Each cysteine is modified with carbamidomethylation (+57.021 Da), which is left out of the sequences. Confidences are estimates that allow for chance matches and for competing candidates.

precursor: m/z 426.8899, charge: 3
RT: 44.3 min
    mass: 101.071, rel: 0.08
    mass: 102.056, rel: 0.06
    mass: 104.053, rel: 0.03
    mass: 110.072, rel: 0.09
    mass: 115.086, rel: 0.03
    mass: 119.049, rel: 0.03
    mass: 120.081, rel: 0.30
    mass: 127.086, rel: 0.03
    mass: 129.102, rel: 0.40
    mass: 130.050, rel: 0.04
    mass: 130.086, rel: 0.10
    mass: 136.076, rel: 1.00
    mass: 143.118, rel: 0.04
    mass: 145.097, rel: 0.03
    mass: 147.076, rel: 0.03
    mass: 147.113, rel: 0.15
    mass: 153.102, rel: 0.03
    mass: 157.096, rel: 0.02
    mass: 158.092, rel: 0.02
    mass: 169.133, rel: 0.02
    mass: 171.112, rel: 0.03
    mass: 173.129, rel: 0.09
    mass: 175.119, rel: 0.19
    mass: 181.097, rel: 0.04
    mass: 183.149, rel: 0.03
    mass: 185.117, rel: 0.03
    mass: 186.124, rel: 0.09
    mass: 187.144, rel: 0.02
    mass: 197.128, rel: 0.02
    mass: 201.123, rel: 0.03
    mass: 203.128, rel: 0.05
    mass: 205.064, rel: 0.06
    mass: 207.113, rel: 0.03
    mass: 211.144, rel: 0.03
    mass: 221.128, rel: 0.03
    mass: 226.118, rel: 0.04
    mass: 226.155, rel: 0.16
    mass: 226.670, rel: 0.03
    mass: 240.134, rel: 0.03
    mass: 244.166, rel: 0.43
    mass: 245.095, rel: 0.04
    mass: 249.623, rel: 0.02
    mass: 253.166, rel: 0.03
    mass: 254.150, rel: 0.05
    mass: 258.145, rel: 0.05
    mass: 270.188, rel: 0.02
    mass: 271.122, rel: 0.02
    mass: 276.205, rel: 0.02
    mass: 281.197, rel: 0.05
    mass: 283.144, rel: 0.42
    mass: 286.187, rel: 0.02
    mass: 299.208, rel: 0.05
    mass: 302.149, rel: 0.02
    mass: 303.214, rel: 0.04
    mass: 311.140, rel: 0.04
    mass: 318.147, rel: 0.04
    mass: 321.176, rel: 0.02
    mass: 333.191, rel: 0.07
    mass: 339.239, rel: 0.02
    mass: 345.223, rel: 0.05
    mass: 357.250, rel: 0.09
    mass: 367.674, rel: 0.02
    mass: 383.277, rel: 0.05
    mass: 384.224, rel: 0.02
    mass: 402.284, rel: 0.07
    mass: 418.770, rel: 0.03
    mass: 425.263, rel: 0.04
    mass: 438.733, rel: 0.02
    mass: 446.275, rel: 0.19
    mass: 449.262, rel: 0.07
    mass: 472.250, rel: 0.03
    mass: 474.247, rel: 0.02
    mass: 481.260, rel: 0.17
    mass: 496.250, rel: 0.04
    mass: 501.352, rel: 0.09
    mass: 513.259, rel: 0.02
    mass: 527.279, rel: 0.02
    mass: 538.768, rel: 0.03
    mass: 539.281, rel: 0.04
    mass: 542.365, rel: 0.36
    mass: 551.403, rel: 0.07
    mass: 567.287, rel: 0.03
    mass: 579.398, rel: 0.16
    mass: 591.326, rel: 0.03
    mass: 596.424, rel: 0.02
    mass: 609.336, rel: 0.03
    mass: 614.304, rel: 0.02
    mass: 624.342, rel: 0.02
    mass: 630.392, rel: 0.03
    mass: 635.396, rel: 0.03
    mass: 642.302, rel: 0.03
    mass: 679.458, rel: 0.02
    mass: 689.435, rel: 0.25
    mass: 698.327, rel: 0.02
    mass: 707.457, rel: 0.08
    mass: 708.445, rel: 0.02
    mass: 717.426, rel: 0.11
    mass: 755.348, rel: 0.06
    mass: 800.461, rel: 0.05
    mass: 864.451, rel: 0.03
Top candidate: M[+15.9949]GLPM[+15.9949]SEVVKR
Chance of being right: 90%
Modified residues: oxidation on M1 and oxidation on M5
Elemental formula: C53H95N15O17S2
Theoretical neutral mass: 1277.6472 Da
Precursor error: +0.5 ppm
Share of listed intensity explained: 15%
Cleavages seen: 9 of 10
Protein match: E1 ubiquitin-activating enzyme (DPMN_121144, A0A9D4JP70)
Location: 1000-1010
Marked peaks: y1 (175.119) | y2 (303.214) | y3 (402.284) | y4 (501.352) | y5 (630.392) | y6 (717.426) | y7 (864.451) | y8^2 (481.260) | y8^3 (321.176) | b2 (205.064) | b3 (318.147) | y1-17 (158.092) | y2-17 (286.187) | y7-64 (800.461) | y8-64^2 (449.262) | y8-18^2 (472.250) | b3-64 (254.150) | immonium E (102.056) | immonium M (104.053)

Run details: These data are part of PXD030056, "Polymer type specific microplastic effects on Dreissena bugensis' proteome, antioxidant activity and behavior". Organism(s): Dreissena rostriformis bugensis. The sample: material: digestive gland. The sample was digested using trypsin. Acquired on Q Exactive HF-X.